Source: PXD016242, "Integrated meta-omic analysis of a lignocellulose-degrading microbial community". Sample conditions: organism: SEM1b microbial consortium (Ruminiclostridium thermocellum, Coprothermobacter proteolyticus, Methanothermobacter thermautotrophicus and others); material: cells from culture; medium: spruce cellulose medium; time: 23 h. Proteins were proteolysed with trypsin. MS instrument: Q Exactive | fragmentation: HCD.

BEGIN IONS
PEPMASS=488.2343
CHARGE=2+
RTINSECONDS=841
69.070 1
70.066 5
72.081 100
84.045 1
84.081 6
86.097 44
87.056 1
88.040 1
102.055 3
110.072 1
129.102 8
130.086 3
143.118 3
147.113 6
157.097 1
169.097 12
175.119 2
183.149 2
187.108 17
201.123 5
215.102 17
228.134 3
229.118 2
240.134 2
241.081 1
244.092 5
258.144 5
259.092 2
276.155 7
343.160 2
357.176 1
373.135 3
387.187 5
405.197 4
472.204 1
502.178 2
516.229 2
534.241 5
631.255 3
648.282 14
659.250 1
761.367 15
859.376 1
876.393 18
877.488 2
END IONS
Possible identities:
1. VDINEEEK (0.99)
Formula: C40H66N10O18 | Calculated mass: 974.4557 Da | Error: -1.6 ppm | Matched intensity: 90% | Protein: Transcription termination/antitermination protein NusA (nusA, A3DE47) | Location: 295-302 | Species: Acetivibrio thermocellus | Observed mass: 974.454 Da
Annotation:
72.081  immonium V
84.045  immonium E-H2O
84.081  immonium K-NH3
86.097  immonium L/I
87.056  immonium N
88.040  immonium D
102.055  immonium E
129.102  y1-H2O
130.086  y1-NH3
147.113  y1
187.108  a2
201.123  DI-CO internal
215.102  b2
228.134  IN internal
229.118  DI internal
241.081  EE-H2O internal
244.092  NE internal
258.144  y2-H2O
259.092  EE internal
276.155  y2
343.160  DIN internal
357.176  INE internal
373.135  NEE internal
387.187  y3-H2O
405.197  y3
472.204  DINE internal
502.178  NEEE internal
516.229  y4-H2O
534.241  y4
631.255  y5-NH3
648.282  y5
761.367  y6
876.393  y7